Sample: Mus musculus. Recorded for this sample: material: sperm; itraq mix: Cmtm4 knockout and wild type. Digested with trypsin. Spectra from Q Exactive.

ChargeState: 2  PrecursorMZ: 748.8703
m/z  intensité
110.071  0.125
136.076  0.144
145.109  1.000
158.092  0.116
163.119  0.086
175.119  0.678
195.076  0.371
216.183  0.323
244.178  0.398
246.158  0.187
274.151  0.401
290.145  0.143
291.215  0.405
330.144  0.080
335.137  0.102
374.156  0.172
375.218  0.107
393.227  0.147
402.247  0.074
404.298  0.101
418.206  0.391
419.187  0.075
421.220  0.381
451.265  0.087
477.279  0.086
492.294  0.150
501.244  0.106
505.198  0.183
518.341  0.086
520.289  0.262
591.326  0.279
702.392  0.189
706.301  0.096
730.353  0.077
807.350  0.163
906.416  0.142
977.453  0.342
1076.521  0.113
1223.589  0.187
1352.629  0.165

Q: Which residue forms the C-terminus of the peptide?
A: Residue: arginine (R).

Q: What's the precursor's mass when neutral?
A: 1495.726 Da. Working: subtract the proton mass 1.00728 from the m/z, then multiply by 2.

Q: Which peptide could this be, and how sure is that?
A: (itraq4)-EFVAVTGTEEDR - 99%

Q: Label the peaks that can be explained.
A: y1 = 175.12, y2 = 290.15, y3 = 419.19, y6 = 706.30, y7 = 807.35, y8 = 906.42, y9 = 977.45, y10 = 1076.52, y11 = 1223.59, b1 = 274.15, b2 = 421.22, b3 = 520.29, b4 = 591.33, y1-NH3 = 158.09, a1 = 246.16, a2 = 393.23, a3 = 492.29, tag ion = 145.11

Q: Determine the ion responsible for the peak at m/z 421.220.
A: The peak at m/z 421.220 comes from b2, that is, the first 2 residues (EF), charge 1+.

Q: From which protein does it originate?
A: NSFL1 cofactor p47 (Nsfl1c, Q9CZ44), residues 11 to 22.